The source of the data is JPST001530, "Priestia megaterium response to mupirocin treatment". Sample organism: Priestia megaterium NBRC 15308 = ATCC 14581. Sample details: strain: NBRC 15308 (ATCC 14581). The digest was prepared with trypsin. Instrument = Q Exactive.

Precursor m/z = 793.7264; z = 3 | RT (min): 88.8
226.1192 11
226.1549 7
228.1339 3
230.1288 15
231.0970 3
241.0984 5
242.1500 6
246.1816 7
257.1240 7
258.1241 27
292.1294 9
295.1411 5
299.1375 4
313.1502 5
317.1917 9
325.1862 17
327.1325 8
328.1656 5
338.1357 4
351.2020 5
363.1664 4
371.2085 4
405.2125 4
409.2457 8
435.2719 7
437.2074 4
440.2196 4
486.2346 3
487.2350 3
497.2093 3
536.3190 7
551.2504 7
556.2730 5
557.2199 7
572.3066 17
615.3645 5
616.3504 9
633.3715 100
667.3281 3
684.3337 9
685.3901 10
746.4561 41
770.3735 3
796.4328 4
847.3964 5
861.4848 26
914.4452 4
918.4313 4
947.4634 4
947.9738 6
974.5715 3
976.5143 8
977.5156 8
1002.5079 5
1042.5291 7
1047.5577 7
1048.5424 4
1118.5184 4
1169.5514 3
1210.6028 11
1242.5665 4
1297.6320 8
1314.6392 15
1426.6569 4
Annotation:
230.1288: a2
246.1816: y2
258.1241: b2
363.1664: internal QYA
371.2085: b3
405.2125: internal YQL
409.2457: y3
440.2196: internal LYY
486.2346: b4
556.2730: internal PKNES
572.3066: y4
684.3337: internal PKNESQ
685.3901: y5
796.4328: y6-NH3
947.4634: y15++
976.5143: y7
977.5156: y7 13C
1047.5577: y8
1169.5514: b10
1210.6028: y9
Match: WALDPKNESQYAYQLYYVK (0.99)
Modifications: none
Mass error: -0.4 ppm
Matched intensity: 28%
Bonds covered: 10 of 18
Protein match: Oligopeptide-binding protein oppA (oppA, A0A0B6AJB9)